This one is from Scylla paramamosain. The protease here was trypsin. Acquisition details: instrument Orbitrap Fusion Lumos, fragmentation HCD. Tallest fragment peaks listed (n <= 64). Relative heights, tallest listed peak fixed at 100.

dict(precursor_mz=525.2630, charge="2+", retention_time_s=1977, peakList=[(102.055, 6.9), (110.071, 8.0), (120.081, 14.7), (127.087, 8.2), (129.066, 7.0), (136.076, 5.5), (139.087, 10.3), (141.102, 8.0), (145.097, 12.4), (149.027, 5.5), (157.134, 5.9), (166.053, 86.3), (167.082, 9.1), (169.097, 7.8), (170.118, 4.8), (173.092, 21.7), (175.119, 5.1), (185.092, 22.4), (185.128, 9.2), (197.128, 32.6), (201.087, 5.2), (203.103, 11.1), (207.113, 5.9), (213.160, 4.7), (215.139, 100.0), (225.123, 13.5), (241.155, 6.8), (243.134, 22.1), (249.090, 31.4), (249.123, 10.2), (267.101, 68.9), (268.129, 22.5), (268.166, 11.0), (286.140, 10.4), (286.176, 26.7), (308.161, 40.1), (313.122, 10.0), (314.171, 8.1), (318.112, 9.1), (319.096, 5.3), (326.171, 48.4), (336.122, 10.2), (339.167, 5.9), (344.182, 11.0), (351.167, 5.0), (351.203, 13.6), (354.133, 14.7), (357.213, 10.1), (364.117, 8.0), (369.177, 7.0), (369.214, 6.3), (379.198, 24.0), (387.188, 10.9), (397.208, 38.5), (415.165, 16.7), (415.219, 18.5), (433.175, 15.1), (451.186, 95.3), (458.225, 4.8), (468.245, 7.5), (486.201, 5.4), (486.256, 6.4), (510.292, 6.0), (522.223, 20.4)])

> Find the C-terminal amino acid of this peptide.
Methionine (M).

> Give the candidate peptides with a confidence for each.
{"EITALAPSTM[+15.9949]": "99%"}

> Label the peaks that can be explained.
ion	m/z
a1	102.055
int(AP-28)	141.102
int(TA-28)	145.097
int(AL-28)	157.134
y1	166.053
int(PS-18)	167.082
int(AP)	169.097
int(TA)	173.092
int(PS)	185.092
int(AL)	185.128
y2-64	203.103
a2	215.139
b2-18	225.123
b2	243.134
y2-18	249.090
y2	267.101
int(PST-18)	268.129
int(ITA-18)	268.166
int(PST)	286.140
int(ITA)	286.176
b3-18	326.171
y3-18	336.122
b3	344.182
y3	354.133
int(TALA)	357.213
int(LAPS)	369.214
y4-64	387.188
b4-18	397.208
b4	415.219
y4-18	433.175
y4	451.186
y5-64	458.225
b5-18	510.292
y5	522.223